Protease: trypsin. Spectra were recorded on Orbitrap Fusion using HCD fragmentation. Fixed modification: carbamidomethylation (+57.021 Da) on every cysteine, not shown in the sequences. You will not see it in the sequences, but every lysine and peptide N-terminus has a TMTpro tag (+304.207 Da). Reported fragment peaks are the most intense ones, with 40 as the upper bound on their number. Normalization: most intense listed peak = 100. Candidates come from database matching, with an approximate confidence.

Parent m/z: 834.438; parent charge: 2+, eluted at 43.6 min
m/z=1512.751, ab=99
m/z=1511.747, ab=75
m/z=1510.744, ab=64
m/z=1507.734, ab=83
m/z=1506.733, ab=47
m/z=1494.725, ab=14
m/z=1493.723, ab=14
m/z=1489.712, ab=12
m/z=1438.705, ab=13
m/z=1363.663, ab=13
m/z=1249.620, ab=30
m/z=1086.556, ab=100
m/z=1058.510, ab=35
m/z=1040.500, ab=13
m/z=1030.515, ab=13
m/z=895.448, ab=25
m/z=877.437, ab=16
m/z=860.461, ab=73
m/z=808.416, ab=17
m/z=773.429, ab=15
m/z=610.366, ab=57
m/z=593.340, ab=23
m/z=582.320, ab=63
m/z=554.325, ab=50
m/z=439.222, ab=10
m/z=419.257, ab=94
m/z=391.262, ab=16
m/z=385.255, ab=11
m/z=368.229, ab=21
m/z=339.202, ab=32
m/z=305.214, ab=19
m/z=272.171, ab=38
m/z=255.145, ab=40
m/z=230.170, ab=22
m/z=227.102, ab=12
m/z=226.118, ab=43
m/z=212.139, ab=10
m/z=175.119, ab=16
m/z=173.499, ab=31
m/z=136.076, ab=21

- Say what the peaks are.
  136.076 imm Y | 175.119 y1 | 226.118 int(PQ) | 227.102 int(PE) | 255.145 y2-NH3 | 272.171 y2 | 305.214 whole tag | 339.202 int(PQL) | 368.229 y3-NH3 | 385.255 y3 | 391.262 a1 | 419.257 b1 | 554.325 a2 | 582.320 b2 | 593.340 y5-NH3 | 610.366 y5 | 773.429 y6 | 808.416 b4 | 860.461 y7 | 877.437 b5-H2O | 895.448 b5 | 1030.515 a6 | 1040.500 b6-H2O | 1058.510 b6 | 1086.556 y9 | 1249.620 y10

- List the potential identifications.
  NYPESYPQLPR
Certainty: 99%

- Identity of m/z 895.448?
  m/z 895.448 is assigned as b5, that is, the first 5 residues (NYPES), charge 1+.

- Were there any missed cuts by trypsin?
  Missed sites: 0.